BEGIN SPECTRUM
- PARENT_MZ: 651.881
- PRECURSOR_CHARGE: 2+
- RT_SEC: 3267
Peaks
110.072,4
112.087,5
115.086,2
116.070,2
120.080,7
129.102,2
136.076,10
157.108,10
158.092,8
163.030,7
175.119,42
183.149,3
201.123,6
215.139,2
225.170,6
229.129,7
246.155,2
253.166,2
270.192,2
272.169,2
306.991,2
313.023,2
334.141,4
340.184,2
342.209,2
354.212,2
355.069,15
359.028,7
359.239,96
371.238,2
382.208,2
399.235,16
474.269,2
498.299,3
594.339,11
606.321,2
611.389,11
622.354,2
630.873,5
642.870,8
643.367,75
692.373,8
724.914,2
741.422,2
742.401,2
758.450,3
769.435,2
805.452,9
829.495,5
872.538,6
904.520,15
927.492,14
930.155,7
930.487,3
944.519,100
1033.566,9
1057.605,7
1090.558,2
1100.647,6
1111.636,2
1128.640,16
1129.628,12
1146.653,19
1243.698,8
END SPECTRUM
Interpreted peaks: 112.087 = imm R-NH3 | 120.080 = imm F | 157.108 = y1-H2O | 158.092 = y1-NH3 | 175.119 = y1 | 229.129 = y2-NH3 | 246.155 = y2 | 253.166 = b2-NH3 | 270.192 = b2 | 334.141 = FAD internal | 342.209 = y3-NH3 | 359.239 = y3 | 371.238 = a3 | 382.208 = b3-NH3 | 399.235 = b3 | 474.269 = y4 | 498.299 = b4 | 611.389 = b5 | 642.870 = p-H2O++ | 643.367 = p-NH3++ | 692.373 = y6 | 741.422 = b6-NH3 | 758.450 = b6 | 805.452 = y7 | 829.495 = b7 | 904.520 = y8 | 927.492 = b8-NH3 | 944.519 = b8 | 1033.566 = y9 | 1057.605 = b9 | 1100.647 = a10 | 1128.640 = b10 | 1129.628 = y10-NH3 | 1146.653 = y10
Likeliest peptide: RLEVIFADLAR
Confidence in the match: very high
Competing matches: none found
Elemental formula: C59H99N17O16
Monoisotopic mass: 1301.7456 Da
Cleavages seen: 10 of 10
Taxon: Homo sapiens
Precursor neutral mass: 1301.747 Da
Stretches of unproven order: none

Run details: Derived from Homo sapiens. Precursors were fragmented using HCD.